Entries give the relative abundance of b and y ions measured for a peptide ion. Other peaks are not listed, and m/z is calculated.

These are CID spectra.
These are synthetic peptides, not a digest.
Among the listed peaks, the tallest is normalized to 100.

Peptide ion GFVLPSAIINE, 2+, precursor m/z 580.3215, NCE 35
205.097	22	b2
262.103	1	y2
304.166	52	b3
417.250	23	b4
488.271	5	y4
514.302	6	b5
559.309	6	y5
601.334	2	b6
743.393	50	y7
785.456	2	b8
856.477	100	y8
955.546	24	y9

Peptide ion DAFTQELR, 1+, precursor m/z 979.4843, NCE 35
288.203	2	y2
417.246	2	y3
545.304	2	y4
646.352	1	y5
692.289	3	b6
793.420	2	y6
805.373	1	b7
864.457	100	y7

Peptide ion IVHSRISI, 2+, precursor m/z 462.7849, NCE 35
213.160	4	b2
219.134	3	y2
297.180	1	b5++
332.218	4	y3
350.219	10	b3
353.722	3	b6++
356.709	100	y6++
397.238	14	b7++
406.243	15	y7++
437.251	1	b4
488.319	2	y4
575.351	14	y5
593.352	2	b5
706.436	4	b6
712.410	20	y6
793.468	2	b7

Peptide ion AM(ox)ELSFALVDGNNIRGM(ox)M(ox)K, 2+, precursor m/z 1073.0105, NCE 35
348.122	4	b3
441.184	3	y3
461.206	2	b4
498.205	6	y4
654.306	5	y5
690.342	2	y12++
725.861	1	y13++
766.344	4	b7
767.390	6	y6
799.395	3	y14++
824.412	1	b15++
842.911	9	y15++
879.428	16	b8
881.433	6	y7
899.453	4	y16++
926.440	2	b17++
963.974	3	y17++
978.496	18	b9
995.476	9	y8
999.958	34	b18++
1037.492	2	y18++
1052.498	100	y9
1093.523	14	b10
1150.545	3	b11
1167.525	28	y10
1266.593	25	y11
1379.677	15	y12
1450.714	3	y13
1491.715	3	b14
1597.782	4	y14
1647.816	8	b15
1684.815	7	y15
1851.873	4	b17
1926.941	2	y17

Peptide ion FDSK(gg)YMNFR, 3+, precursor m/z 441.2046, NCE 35
175.119	21	y1
218.619	6	y3++
263.103	50	b2
284.139	32	y4++
296.640	18	b4++
322.187	37	y2
350.135	11	b3
365.671	39	y5++
378.172	49	b5++
436.230	64	y3
486.740	10	y6++
500.713	9	b7++
530.256	99	y7++
567.271	100	y4
574.247	12	b8++
587.769	39	y8++
592.273	19	b4
730.334	28	y5
755.336	23	b5
886.376	3	b6

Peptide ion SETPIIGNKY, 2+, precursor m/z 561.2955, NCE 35
182.081	25	y1
217.082	5	b2
310.176	47	y2
318.130	24	b3
402.734	9	y7++
415.182	2	b4
424.219	11	y3
453.258	13	y8++
470.759	35	b9++
481.241	100	y4
528.266	13	b5
594.325	13	y5
641.350	56	b6
698.372	5	b7
812.415	25	b8
905.509	7	y8
940.510	38	b9

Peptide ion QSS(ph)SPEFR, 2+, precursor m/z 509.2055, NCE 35
175.119	12	y1
216.098	4	b2
274.645	5	y4++
318.161	2	y5++
322.187	38	y2
383.096	5	b3
401.660	8	y6++
445.176	11	y7++
451.230	55	y3
470.128	10	b4
548.283	100	y4
635.315	15	y5
696.224	8	b6
802.313	6	y6
843.292	3	b7
889.345	2	y7